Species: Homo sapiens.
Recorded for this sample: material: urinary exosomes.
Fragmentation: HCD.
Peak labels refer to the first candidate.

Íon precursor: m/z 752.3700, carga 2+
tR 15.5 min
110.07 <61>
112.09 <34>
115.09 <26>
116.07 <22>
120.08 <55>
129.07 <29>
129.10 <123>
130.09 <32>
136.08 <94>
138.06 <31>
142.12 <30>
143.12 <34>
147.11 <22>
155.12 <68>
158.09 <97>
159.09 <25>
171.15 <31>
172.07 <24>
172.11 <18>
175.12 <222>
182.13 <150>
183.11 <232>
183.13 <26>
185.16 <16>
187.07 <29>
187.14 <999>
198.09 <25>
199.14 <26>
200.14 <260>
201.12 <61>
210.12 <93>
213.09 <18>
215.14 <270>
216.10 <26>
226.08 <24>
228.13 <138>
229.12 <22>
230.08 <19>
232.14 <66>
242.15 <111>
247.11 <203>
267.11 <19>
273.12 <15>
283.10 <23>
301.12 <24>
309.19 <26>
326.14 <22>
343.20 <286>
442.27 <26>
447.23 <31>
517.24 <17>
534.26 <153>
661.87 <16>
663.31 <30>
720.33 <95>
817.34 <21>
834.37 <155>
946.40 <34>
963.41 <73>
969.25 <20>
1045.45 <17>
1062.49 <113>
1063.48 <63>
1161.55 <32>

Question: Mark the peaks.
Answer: 175.12 is y1 +R | 232.14 is y2 +G | 447.23 is y4 +SQ | 534.26 is y5 +S | 663.31 is y6 +E | 720.33 is y7 +G | 834.37 is y8 +N | 963.41 is y9 +E | 1062.49 is y10 +V | 1161.55 is y11 +V | 215.14 is b2 +TI | 343.20 is b3 +Q | 442.27 is b4 +V | 158.09 is y1-NH3 | 517.24 is y5-NH3 | 817.34 is y8-NH3 | 946.40 is y9-NH3 | 1045.45 is y10-NH3 | 187.14 is a2 | 171.15 is internal VV-CO | 172.07 is internal NG | 187.07 is internal GE | 198.09 is internal SQ-H2O | 199.14 is internal VV | 200.14 is internal QV-CO | 201.12 is internal VE-CO | 216.10 is internal SQ | 228.13 is internal QV | 229.12 is internal VE | 242.15 is internal IQ | 273.12 is internal SQG | 283.10 is internal ENG-H2O | 301.12 is internal ENG | 112.09 is immonium R-NH3

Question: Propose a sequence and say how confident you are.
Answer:
1. TIQVVENGESSQGR, probability 90%

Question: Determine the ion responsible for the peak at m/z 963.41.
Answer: The peak at m/z 963.41 belongs to y9, i.e. the last 9 residues (ENGESSQGR), charge 1+.

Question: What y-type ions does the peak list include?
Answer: y1, y2, y4, y5, y6, y7, y8, y9, y10 and y11.

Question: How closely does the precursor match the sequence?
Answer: The expected m/z is 752.3735, making the error -4.7 ppm.